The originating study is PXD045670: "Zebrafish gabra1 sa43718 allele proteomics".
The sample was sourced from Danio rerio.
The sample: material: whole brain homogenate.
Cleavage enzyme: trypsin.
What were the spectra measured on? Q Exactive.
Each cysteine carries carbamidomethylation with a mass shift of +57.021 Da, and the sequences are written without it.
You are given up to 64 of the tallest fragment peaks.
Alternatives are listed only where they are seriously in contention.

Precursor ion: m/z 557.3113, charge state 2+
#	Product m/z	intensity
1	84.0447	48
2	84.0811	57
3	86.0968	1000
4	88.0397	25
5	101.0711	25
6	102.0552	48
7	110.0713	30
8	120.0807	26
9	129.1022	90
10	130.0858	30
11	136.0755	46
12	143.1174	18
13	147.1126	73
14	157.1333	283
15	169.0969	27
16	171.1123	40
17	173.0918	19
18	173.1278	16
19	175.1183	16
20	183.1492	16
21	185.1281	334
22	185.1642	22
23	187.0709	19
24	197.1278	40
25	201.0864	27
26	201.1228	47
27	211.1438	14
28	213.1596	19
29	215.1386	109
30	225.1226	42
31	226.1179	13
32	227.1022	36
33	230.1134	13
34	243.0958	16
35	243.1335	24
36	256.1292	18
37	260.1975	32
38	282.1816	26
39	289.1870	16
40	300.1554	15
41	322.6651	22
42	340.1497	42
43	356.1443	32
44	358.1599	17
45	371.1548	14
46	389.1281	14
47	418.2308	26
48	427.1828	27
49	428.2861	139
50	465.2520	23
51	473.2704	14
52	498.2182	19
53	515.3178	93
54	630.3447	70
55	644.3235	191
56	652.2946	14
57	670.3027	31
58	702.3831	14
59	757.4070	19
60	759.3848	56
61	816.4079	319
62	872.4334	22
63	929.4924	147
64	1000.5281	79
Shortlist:
* IALGEDSPAIK (confidence 99%)
Formula: C49H84N12O17; Error: +0.3 ppm; Explained intensity: 74%; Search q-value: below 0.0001; From protein: Aspartate aminotransferase (got1, Q7ZUW8); Residues: 84-94; Observed mass: 1112.608 Da; Residues the ladder does not order: P8-A9
Assignments:
* 84.0447 = imm E-H2O
* 84.0811 = imm K-NH3
* 86.0968 = imm L/I
* 88.0397 = imm D
* 102.0552 = imm E
* 129.1022 = y_1-H2O
* 130.0858 = y_1-NH3
* 143.1174 = internal-LG-CO
* 147.1126 = y_1
* 157.1333 = a_2
* 169.0969 = internal-PA
* 171.1123 = internal-LG
* 185.1281 = b_2
* 187.0709 = internal-GE
* 256.1292 = internal-SPA
* 260.1975 = y_2
* 282.1816 = internal-PAI
* 300.1554 = internal-LGE
* 371.1548 = internal-DSPA
* 389.1281 = internal-GEDS
* 428.2861 = y_4
* 465.2520 = y_9++
* 515.3178 = y_5
* 630.3447 = y_6
* 759.3848 = y_7
* 816.4079 = y_8
* 929.4924 = y_9
* 1000.5281 = y_10